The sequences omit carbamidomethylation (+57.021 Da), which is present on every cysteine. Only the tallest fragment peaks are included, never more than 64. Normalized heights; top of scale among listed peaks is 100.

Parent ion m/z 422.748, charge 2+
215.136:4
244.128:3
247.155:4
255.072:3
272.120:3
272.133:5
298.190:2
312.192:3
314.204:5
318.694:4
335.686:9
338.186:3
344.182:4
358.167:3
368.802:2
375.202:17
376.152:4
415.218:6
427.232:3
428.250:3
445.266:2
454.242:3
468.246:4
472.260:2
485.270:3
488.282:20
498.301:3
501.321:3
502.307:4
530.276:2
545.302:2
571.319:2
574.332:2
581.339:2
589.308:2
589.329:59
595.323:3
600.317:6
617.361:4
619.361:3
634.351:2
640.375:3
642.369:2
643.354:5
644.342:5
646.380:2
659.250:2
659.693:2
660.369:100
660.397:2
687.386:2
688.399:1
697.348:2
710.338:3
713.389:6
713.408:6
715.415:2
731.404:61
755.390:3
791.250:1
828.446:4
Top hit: LAATIEAR (0.99)
Elemental formula: C36H65N11O12
Theoretical neutral mass: 843.4814 Da
Matched intensity: 64%
Cleavages seen: 5 of 7
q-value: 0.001
From protein: Phosphoribosyl-ATP pyrophosphatase (hisE, B8GW16)
Species: Caulobacter vibrioides
Precursor neutral mass: 843.481 Da
Residues whose order the peaks leave open: E6-R8
Peak assignments:
| m/z | ion |
|---|---|
| 660.37 | y6 |
| 731.40 | y7 |
| 589.33 | y5 |
| 488.28 | y4 |
| 375.20 | y3 |
| 415.22 | internal-ATIE |
| 713.39 | y7-H2O |
| 344.18 | internal-TIE |
| 244.13 | internal-AAT |
| 571.32 | y5-H2O |

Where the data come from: The sample material stems from Caulobacter vibrioides NA1000. Conditions of this sample: strain: NA1000; medium: PYE. Proteolysis was carried out with trypsin. Instrument for these spectra: timsTOF Pro.